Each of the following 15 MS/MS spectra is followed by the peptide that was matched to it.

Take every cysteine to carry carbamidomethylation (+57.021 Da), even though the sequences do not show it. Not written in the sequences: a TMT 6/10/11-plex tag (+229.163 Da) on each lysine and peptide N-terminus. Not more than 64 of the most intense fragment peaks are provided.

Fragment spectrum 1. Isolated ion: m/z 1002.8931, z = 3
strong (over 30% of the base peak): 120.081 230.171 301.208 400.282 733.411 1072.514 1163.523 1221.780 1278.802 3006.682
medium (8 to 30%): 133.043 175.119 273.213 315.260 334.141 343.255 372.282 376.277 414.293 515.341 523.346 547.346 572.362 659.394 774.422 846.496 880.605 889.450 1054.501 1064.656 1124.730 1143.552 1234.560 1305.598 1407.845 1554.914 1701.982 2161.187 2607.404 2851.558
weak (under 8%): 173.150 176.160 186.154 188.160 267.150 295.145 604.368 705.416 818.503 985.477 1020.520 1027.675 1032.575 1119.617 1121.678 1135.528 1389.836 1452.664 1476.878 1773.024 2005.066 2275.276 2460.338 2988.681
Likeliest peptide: AVFGELPSGGGTVEKFQLQSDLLR
How sure: strong, 90%
Also possible: none
Share of listed intensity explained: 42%
From protein: Galactose mutarotase (GALM, Q96C23)
Observed mass: 3005.657 Da
Stretches of unproven order: S8-E14, F16-L23
Fragment annotation:
cleaved tag	230.171
prec	3006.682
b_2	400.282
immonium F	120.081
b_5	733.411
b_1	301.208
y_18	2161.187
y_1	175.119
b_6	846.496
y_22	2607.404
a_1	273.213
a_2	372.282
b_3	547.346
int(FGE)	334.141
y_10	1476.878
a_5	705.416
b_4	604.368
y_9	1119.617
y_21	2460.338
y_17 2+	1032.575
a_6	818.503

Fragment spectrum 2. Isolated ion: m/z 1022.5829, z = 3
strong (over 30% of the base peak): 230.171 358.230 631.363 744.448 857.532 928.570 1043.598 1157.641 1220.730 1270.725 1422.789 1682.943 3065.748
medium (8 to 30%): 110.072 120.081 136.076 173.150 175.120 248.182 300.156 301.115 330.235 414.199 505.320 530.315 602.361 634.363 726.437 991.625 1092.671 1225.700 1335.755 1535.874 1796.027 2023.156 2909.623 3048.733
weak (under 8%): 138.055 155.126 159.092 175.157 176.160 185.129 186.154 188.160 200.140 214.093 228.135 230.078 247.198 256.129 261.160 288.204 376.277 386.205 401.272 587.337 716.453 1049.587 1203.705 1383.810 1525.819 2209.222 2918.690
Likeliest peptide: QATTIIADNIIFLSDQTKEKE
How sure: very strong, 99%
Also possible: none
Share of listed intensity explained: 84%
From protein: Single-stranded DNA-binding protein, mitochondrial (SSBP1, Q04837)
Observed mass: 3064.727 Da
Stretches of unproven order: A2-T3
Fragment annotation:
b_6	857.532
cleaved tag	230.171
b_5	744.448
prec	3065.748
b_9	1157.641
b_4	631.363
b_1	358.230
b_10	1270.725
y_8	1422.789
y_6	1220.730
b_8	1043.598
y_10	1682.943
b_7	928.570
y_9	1535.874
b_5-H2O	726.437
y_11	1796.027
y_2	505.320
b_3	530.315
y_7	1335.755
immonium F	120.081
y_5	1092.671
a_1	330.235
int(ADN)	301.115
int(IADN)	414.199
int(IAD)	300.156
y_4	991.625
y_6-NH3 2+	602.361
y_13	2023.156
y_3	634.363
b_11	1383.810
a_5	716.453
int(DN)	230.078
a_2	401.272
y_15	2209.222
int(NI-CO)	200.140
y_6-NH3	1203.705
int(IF)	261.160
b_20	2918.690
int(NI)	228.135
int(IA)	185.129

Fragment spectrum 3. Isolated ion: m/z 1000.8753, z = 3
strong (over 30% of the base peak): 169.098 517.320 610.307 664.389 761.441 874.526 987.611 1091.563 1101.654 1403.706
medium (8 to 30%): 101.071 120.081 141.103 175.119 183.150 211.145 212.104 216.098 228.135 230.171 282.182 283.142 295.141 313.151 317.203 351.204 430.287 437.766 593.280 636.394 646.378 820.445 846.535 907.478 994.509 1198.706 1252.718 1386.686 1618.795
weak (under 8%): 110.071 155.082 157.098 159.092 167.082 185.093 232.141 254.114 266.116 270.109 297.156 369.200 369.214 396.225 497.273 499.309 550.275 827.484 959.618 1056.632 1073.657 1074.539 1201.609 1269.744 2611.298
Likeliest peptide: SLSFPILNPALSQPSQPSSPLPGSHGR
How sure: very strong, 99%
Also possible: none
Share of listed intensity explained: 94%
From protein: RING finger protein 214 (RNF214, Q8ND24)
Observed mass: 2999.604 Da
Stretches of unproven order: S12-Q13, P14-Q16, P20-L21, P22-S24
Fragment annotation:
b_4	664.389
b_8	1101.654
b_6	874.526
y_11	1091.563
y_14	1403.706
b_7	987.611
b_5	761.441
y_6	610.307
int(PA)	169.098
b_3	517.320
cleaved tag	230.171
y_8	820.445
int(SQP-H2O)	295.141
int(NP)	212.104
b_4-H2O	646.378
immonium Q	101.071
int(PA-CO)	141.103
int(SQP)	313.151
a_6	846.535
int(PAL)	282.182
a_4	636.394
int(LN)	228.135
int(NPA)	283.142
y_6-NH3	593.280
b_2	430.287
b_9	1198.706
y_16	1618.795
int(PI-CO)	183.150
y_1	175.119
b_10-NH3	1252.718
int(PI)	211.145
immonium F	120.081
y_14-NH3	1386.686
b_1	317.203
y_9	907.478
int(SQ)	216.098
y_10	994.509
b_10	1269.744
int(PS)	185.093
immonium H	110.071
y_2	232.141
int(PS-H2O)	167.082
a_7	959.618
a_8	1073.657
y_11-NH3	1074.539
int(LNPA)	396.225
y_12-H2O	1201.609
y_3	369.200
int(PALS)	369.214
b_3-H2O	499.309
int(PG)	155.082
int(PALSQ)	497.273
int(PS-CO)	157.098

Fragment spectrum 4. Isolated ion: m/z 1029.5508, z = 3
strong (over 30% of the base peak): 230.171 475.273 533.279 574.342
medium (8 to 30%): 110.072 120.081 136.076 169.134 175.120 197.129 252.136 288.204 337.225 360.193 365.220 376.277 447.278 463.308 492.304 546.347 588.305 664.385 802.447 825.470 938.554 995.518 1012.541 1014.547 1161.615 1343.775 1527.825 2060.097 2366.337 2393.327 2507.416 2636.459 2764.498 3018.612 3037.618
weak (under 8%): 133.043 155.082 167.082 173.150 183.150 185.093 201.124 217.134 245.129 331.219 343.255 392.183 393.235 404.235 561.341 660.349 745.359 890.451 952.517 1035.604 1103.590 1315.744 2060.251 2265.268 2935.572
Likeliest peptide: SSAVPPGLPVYLDLCYIPNHSNSK
How sure: strong, 90%
Also possible: none
Share of listed intensity explained: 52%
From protein: Microtubule-associated protein 1B (MAP1B, P46821)
Observed mass: 3085.631 Da
Stretches of unproven order: S1-S2, P5-G7, V10-I17, P18-H20, S21-N22
Fragment annotation:
b_4	574.342
cleaved tag	230.171
b_3	475.273
immonium H	110.072
y_7	1012.541
immonium Y	136.076
int(AVPP)	365.220
b_8	938.554
y_4	664.385
y_1	376.277
int(PPG)	252.136
int(PVY)	360.193
a_4	546.347
int(PVYLD)	588.305
a_3	447.278
y_2	463.308
y_7-NH3	995.518
b_7	825.470
b_2	404.235
int(YLD)	392.183
int(PPGLPV)	561.341
immonium C(cam)	133.043
b_9	1035.604

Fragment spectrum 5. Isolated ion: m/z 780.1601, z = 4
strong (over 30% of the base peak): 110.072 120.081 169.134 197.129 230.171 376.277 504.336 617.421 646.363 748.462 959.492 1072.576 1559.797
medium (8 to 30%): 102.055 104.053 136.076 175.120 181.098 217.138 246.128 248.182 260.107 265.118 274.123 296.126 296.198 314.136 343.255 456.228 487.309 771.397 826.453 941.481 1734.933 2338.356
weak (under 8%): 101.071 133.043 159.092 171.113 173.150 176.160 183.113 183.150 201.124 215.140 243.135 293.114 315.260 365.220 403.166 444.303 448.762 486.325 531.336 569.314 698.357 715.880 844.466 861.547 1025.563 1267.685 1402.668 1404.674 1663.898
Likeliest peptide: LTSDPTDIPVVCLESDNGNIMIQK
How sure: very strong, 99%
Also possible: none
Share of listed intensity explained: 70%
From protein: Ragulator complex protein LAMTOR5 (LAMTOR5, O43504)
Observed mass: 3116.611 Da
Stretches of unproven order: P5-T6, P9-N19
Fragment annotation:
b_4	646.363
b_7	959.492
cleaved tag	230.171
y_2	504.336
y_1	376.277
y_3	617.421
y_4	748.462
int(PV)	197.129
b_8	1072.576
int(PV-CO)	169.134
int(DPT-H2O)	296.126
y_2-NH3	487.309
int(PVV)	296.198
b_1	343.255
b_6-H2O	826.453
int(CL-CO)	246.128
int(DPT)	314.136
b_7-H2O	941.481
int(VC)	260.107
immonium E	102.055
int(CL)	274.123
int(PVVC)	456.228
immonium M	104.053
int(CLE)	403.166
int(LE)	243.135
a_1	315.260
immonium C(cam)	133.043
immonium Q	101.071
b_2	444.303
int(LE-CO)	215.140
y_5	861.547
b_3	531.336
int(PVVCLE)	698.357
int(PVVCL)	569.314
y_2-H2O	486.325
b_6	844.466

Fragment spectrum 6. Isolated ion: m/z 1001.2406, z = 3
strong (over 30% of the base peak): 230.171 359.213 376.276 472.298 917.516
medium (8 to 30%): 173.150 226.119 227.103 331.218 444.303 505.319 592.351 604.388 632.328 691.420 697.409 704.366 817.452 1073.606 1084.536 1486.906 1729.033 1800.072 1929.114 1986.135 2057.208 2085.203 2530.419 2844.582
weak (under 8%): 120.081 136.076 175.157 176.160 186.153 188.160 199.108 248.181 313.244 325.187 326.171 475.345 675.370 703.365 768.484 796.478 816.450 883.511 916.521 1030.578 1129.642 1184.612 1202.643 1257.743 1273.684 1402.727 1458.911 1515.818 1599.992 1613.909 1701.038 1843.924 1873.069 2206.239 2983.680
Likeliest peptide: ELPQVSFVKLEAEGVPEVSEK
How sure: very strong, 99%
Also possible: none
Share of listed intensity explained: 82%
From protein: Glutaredoxin-3 (GLRX3, O76003)
Observed mass: 3000.700 Da
Stretches of unproven order: P3-Q4, P16-E17
Fragment annotation:
cleaved tag	230.171
b_1	359.213
y_6	917.516
b_2	472.298
y_1	376.276
b_14	1986.135
a_1	331.218
a_2	444.303
b_11	1729.033
y_3	592.351
b_9	1486.906
y_19	2530.419
b_15	2085.203
b_13	1929.114
y_4	691.420
b_4	697.409
y_8	1073.606
int(PQ)	226.119
y_2	505.319
int(PE)	227.103
a_15	2057.208
b_12	1800.072
b_10	1599.992
b_5	796.478
immonium F	120.081
y_10	1273.684
y_13	1873.069
int(PQV)	325.187
y_16	2206.239
y_12	1515.818
y_9	1202.643
y_11	1402.727
b_6	883.511
b_8	1129.642
a_5	768.484
int(VPE)	326.171
int(PE-CO)	199.108
a_9	1458.911
b_7	1030.578
a_11	1701.038

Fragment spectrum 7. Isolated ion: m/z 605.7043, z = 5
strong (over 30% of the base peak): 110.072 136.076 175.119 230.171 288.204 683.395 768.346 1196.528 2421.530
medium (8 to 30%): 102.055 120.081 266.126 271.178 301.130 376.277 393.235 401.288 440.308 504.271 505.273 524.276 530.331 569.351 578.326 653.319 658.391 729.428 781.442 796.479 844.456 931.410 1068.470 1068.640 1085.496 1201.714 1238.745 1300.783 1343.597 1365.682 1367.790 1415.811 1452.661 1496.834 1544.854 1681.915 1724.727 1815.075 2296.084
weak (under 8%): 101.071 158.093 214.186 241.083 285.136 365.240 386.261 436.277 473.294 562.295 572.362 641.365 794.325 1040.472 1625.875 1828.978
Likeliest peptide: YMEDYHQFHEDVKDAQELLR
How sure: very strong, 99%
Also possible: none
Share of listed intensity explained: 70%
From protein: Periplakin (PPL, O60437)
Observed mass: 3023.485 Da
Stretches of unproven order: none
Fragment annotation:
immonium H	110.072
b_4	768.346
cleaved tag	230.171
y_2	288.204
immonium Y	136.076
y_1	175.119
b_7	1196.528
immonium E	102.055
b_1	393.235
b_14	2296.084
y_10	1415.811
y_11	1544.854
b_5	931.410
y_9	1300.783
b_11	1724.727
b_6	1068.470
b_2	524.276
y_4	530.331
y_6	729.428
y_3	401.288
y_8	1201.714
y_12	1681.915
immonium F	120.081
int(YH)	301.130
b_3	653.319
b_8	1343.597
y_5	658.391
y_2-NH3	271.178
y_7	844.456
int(HQ)	266.126
y_5-NH3	641.365
y_13	1828.978
immonium Q	101.071
y_1-NH3	158.093
int(KD)	473.294
int(FH)	285.136
int(DVK)	572.362
a_1	365.240
a_6	1040.472

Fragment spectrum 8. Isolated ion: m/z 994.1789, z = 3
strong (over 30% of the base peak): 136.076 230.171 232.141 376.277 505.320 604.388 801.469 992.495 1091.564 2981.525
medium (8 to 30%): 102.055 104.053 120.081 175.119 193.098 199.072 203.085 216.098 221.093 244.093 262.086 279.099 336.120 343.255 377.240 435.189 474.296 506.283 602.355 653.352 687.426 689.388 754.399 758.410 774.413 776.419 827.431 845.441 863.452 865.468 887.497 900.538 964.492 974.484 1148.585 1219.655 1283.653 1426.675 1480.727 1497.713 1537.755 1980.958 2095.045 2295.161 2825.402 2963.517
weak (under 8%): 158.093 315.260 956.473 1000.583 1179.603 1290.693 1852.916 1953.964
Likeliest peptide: FEFTPGRDTAEGVSQELISAGLVDGR
How sure: strong, 90%
Also possible: none
Share of listed intensity explained: 26%
From protein: Serine/threonine-protein kinase OSR1 (OXSR1, O95747)
Observed mass: 2979.515 Da
Stretches of unproven order: P5-D8, T9-E11, V13-E16, S19-D24
Fragment annotation:
y_2	232.141
cleaved tag	230.171
immonium F	120.081
b_16	1980.958
b_4	754.399
y_8	774.413
b_2	506.283
y_1	175.119
immonium E	102.055
b_1	377.240
b_11	1480.727
y_9	887.497
b_3	653.352
b_12	1537.755
y_10	1000.583
b_8	1179.603
y_1-NH3	158.093

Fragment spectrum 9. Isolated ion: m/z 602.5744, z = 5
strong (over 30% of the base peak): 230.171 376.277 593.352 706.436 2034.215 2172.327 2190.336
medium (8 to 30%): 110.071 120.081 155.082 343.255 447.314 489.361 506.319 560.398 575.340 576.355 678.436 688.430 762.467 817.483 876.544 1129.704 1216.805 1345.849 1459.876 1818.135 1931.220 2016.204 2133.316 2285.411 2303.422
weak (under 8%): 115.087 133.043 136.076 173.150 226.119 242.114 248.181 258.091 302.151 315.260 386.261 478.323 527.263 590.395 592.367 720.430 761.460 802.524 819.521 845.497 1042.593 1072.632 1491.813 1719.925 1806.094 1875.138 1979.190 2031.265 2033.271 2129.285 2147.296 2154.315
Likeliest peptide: LYSILGTTLKDEGKLLEAK
How sure: very strong, 99%
Also possible: none
Share of listed intensity explained: 69%
From protein: WD repeat-containing protein 1 (WDR1, O75083)
Observed mass: 3007.836 Da
Stretches of unproven order: K10-D11, G13-K14
Fragment annotation:
y_14	2190.336
b_3	593.352
cleaved tag	230.171
b_4	706.436
y_1	376.277
y_14-H2O	2172.327
b_2	506.319
y_11	1931.220
y_10	1818.135
y_7	1216.805
y_15	2303.422
b_4-H2O	688.430
b_3-H2O	575.340
a_4	678.436
y_13	2133.316
y_8	1345.849
y_2	447.314
b_1	343.255
y_3	576.355
y_15-H2O	2285.411
b_6	876.544
immonium Y	136.076
b_5	819.521
a_1	315.260
y_5	802.524
a_2	478.323

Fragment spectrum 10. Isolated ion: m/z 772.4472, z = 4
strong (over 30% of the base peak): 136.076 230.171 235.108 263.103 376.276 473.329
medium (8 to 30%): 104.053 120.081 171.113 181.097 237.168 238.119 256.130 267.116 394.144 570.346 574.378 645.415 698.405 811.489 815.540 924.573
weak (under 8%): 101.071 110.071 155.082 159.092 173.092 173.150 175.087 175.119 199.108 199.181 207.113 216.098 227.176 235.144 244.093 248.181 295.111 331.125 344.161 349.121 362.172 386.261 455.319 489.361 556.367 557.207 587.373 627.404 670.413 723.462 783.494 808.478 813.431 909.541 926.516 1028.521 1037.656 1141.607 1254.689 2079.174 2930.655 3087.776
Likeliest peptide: KIDASQTEFEKNVWSFLK
How sure: strong, 90%
Also possible: none
Share of listed intensity explained: 18%
From protein: Protein transport protein Sec31A (SEC31A, O94979)
Observed mass: 3085.760 Da
Stretches of unproven order: K1-D3, A4-N12, S15-F16
Fragment annotation:
y_1	376.276
cleaved tag	230.171
immonium F	120.081
b_3	815.540
b_12	2079.174
y_5	909.541
y_4	723.462
immonium Q	101.071
y_2	489.361
immonium W	159.092

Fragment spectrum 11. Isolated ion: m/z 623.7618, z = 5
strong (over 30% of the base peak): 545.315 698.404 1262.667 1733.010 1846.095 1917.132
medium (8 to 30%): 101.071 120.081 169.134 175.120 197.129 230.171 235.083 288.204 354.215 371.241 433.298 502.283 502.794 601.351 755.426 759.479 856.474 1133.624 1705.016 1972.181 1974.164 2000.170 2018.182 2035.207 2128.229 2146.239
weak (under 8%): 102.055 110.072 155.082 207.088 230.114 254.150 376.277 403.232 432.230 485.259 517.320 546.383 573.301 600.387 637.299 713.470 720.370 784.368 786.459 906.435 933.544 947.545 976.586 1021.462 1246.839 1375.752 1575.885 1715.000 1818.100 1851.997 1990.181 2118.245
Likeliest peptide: KGDSSAEELKLATQLTGPVMPVR
How sure: very strong, 99%
Also possible: none
Share of listed intensity explained: 75%
From protein: Large ribosomal subunit protein eL13 (RPL13, P26373)
Observed mass: 3113.773 Da
Stretches of unproven order: K1-D3, P21-V22
Fragment annotation:
b_10	1733.010
b_12	1917.132
b_11	1846.095
y_6	698.404
b_8	1262.667
b_13	2018.182
b_13-H2O	2000.170
y_7	755.426
b_14	2146.239
cleaved tag	230.171
y_4	502.283
b_3	759.479
y_3	371.241
b_7	1133.624
y_8	856.474
b_14-H2O	2128.229
y_1	175.120
y_5	601.351
int(PV-CO)	169.134
a_10	1705.016
int(PV)	197.129
y_3-NH3	354.215
b_6 2+	502.794
immonium Q	101.071
int(GP)	155.082
b_5	933.544
b_10-H2O	1715.000
immonium E	102.055
a_11	1818.100
a_14	2118.245
b_9	1375.752
int(GPV)	254.150
a_13	1990.181
int(TQ)	230.114
y_4-NH3	485.259

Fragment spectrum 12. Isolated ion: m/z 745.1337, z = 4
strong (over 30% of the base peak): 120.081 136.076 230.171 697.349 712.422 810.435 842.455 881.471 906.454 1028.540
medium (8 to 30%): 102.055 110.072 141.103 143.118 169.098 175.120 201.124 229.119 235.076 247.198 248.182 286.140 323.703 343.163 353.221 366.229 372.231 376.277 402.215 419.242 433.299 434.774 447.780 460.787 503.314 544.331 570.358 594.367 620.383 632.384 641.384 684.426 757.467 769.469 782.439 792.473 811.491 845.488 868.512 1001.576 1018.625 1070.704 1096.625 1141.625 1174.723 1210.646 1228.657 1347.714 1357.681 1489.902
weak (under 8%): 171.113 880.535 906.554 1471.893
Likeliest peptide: HSQDLAFLSM(ox)LNDIAAVPATAM(ox)PFR
How sure: strong, 90%
Also possible: none
Share of listed intensity explained: 51%
From protein: Fatty acid synthase (FASN, P49327)
Observed mass: 2976.506 Da
Stretches of unproven order: H1-D4, M10-V17, P18-M22, P23-F24
Fragment annotation:
b_6	881.471
b_4	697.349
y_8-CH4SO	842.455
cleaved tag	230.171
b_7	1028.540
immonium F	120.081
b_5	810.435
y_8	906.454
immonium H	110.072
b_9-H2O	1210.646
b_8	1141.625
y_1	175.120
b_10-H2O	1357.681
a_5	782.439
y_3-NH3	402.215
int(LND)	343.163
b_9	1228.657
y_3	419.242

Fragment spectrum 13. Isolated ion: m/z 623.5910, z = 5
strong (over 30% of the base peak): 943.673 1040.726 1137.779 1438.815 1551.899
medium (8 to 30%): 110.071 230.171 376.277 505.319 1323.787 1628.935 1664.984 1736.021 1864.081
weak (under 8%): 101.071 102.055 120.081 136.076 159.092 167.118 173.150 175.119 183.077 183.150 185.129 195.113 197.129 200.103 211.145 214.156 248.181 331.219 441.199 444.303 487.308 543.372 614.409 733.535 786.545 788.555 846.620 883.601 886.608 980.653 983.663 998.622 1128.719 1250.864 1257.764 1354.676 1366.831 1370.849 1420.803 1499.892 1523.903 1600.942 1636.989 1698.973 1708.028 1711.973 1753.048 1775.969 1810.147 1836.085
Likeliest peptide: TLVAVERPLDDIIAQLPPPIKK
How sure: very strong, 99%
Also possible: none
Share of listed intensity explained: 82%
From protein: U3 small nucleolar RNA-associated protein 4 homolog (UTP4, Q969X6)
Observed mass: 3112.919 Da
Stretches of unproven order: V5-R7, P8-D10
Fragment annotation:
y_6	1137.779
b_11	1438.815
y_5	1040.726
b_12	1551.899
y_4	943.673
b_13	1664.984
cleaved tag	230.171
b_14	1736.021
b_15	1864.081
y_1	376.277
b_10	1323.787
int(AQ)	200.103
immonium Q	101.071
a_13	1636.989
a_15	1836.085
y_2	733.535
b_2	444.303
b_3	543.372
y_7	1250.864
immonium E	102.055
b_1	331.219
int(PL-CO)	183.150
int(PP)	195.113
b_7	998.622
y_3	846.620
int(PP-CO)	167.118
b_4	614.409
a_12	1523.903
int(IA)	185.129
a_14	1708.028
int(PLDD)	441.199
int(PL)	211.145
b_11-H2O	1420.803

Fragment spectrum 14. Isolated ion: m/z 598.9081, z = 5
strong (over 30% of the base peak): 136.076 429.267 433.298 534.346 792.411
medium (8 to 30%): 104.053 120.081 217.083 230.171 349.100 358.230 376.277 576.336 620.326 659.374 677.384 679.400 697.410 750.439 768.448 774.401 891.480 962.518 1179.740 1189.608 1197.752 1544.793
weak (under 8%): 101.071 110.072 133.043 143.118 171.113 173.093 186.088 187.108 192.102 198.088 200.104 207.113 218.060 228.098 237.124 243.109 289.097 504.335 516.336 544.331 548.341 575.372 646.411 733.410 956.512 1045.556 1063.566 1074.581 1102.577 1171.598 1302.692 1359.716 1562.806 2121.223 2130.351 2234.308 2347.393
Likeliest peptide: QAFTDVATGSLGQGLGAACGMAYTGK
How sure: very strong, 99%
Also possible: none
Share of listed intensity explained: 86%
From protein: Transketolase (TKT, P29401)
Observed mass: 2989.504 Da
Stretches of unproven order: G9-G14, L15-C19, G20-M21
Fragment annotation:
b_5	792.411
y_2	433.298
y_3	534.346
immonium Y	136.076
b_2	429.267
b_6	891.480
y_4	697.410
b_3	576.336
cleaved tag	230.171
y_1	376.277
immonium F	120.081
y_5	768.448
b_7	962.518
b_10-H2O	1189.608
b_1	358.230
b_14-H2O	1544.793
y_4-H2O	679.400
b_4	677.384
immonium M	104.053
y_5-H2O	750.439
int(CGM)	349.100
b_4-H2O	659.374
b_5-H2O	774.401
int(TD)	217.083
immonium C(cam)	133.043
a_3	548.341
b_9-H2O	1102.577
b_8	1063.566
immonium Q	101.071
int(VA-CO)	143.118
int(GQ)	186.088
int(CG)	218.060
int(ACG)	289.097
y_7	956.512
b_11-H2O	1302.692
int(VA)	171.113
int(GQG)	243.109
y_3-H2O	516.336
b_14	1562.806
b_8-H2O	1045.556
b_12-H2O	1359.716
int(GAA)	200.104
int(AT)	173.093

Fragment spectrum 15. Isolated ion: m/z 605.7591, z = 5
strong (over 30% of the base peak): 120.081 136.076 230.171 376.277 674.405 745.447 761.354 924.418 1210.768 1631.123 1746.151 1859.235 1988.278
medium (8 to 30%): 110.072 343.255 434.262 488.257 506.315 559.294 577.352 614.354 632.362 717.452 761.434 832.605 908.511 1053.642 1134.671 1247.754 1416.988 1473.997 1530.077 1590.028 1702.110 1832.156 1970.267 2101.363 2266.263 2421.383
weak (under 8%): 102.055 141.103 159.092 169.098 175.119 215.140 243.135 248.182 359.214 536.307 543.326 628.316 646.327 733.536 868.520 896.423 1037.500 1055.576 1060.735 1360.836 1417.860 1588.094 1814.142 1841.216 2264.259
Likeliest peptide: EEASDYLELDTIKNLVKK
How sure: very strong, 99%
Also possible: none
Share of listed intensity explained: 55%
From protein: Endoplasmin (HSP90B1, P14625)
Observed mass: 3023.759 Da
Stretches of unproven order: K13-L15
Fragment annotation:
immonium Y	136.076
b_5	761.354
y_11	1988.278
cleaved tag	230.171
y_10	1859.235
y_9	1746.151
y_8	1631.123
b_6	924.418
y_1	376.277
y_12	2101.363
y_11-H2O	1970.267
b_2	488.257
y_6	1416.988
y_3	832.605
b_3	559.294
y_7	1530.077
y_2	733.536
int(TI)	215.140
int(LE)	243.135
immonium E	102.055
b_1	359.214
b_4	646.327
a_6	896.423
b_7	1037.500
y_10-H2O	1841.216
b_4-H2O	628.316

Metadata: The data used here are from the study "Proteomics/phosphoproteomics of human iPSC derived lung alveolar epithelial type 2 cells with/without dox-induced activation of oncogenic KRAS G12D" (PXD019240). The sample analysed here came from Homo sapiens. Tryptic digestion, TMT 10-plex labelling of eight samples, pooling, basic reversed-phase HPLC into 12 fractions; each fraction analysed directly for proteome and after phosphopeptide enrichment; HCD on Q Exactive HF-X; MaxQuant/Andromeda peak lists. Enzymatic digestion was performed using trypsin. The measurements were made on Q Exactive HF-X. Note that fragments of known charge are reported as if singly charged.